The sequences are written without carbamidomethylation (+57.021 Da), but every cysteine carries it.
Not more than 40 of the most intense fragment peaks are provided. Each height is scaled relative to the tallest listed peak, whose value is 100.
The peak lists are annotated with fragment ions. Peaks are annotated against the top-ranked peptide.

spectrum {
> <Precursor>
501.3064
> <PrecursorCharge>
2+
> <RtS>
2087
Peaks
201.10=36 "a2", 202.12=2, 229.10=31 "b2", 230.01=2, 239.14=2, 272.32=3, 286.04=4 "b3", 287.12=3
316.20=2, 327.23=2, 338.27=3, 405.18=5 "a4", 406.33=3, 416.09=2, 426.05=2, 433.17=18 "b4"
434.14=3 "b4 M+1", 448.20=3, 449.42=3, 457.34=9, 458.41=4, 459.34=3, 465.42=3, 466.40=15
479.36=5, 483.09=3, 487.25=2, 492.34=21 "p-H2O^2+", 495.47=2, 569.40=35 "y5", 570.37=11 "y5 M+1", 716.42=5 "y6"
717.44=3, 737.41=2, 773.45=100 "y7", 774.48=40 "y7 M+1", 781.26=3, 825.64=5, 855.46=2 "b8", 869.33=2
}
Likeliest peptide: DIGFPVLIK
Match confidence: very high, 98%
Modifications: none; Calculated monoisotopic mass: 1000.5957 Da; Error: +2.5 ppm; Bond coverage: 4 of 8; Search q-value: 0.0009

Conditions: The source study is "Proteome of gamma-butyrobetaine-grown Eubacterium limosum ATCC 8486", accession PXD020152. Origin (species): Eubacterium limosum. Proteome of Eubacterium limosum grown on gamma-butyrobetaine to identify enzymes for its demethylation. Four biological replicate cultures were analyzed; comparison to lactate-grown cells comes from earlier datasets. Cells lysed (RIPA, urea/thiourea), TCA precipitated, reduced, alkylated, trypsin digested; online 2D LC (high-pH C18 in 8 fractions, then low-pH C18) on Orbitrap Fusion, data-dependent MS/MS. Sample details: strain: ATCC 8486; genome: CP019962.1; material: cells; treatment: gamma-butyrobetaine as growth substrate; dose: 50 mM; medium: defined anaerobic low salt medium. Protein cleavage by trypsin. MS/MS acquired on Orbitrap Fusion. MS2 resolution: low (0.5 m/z tolerance).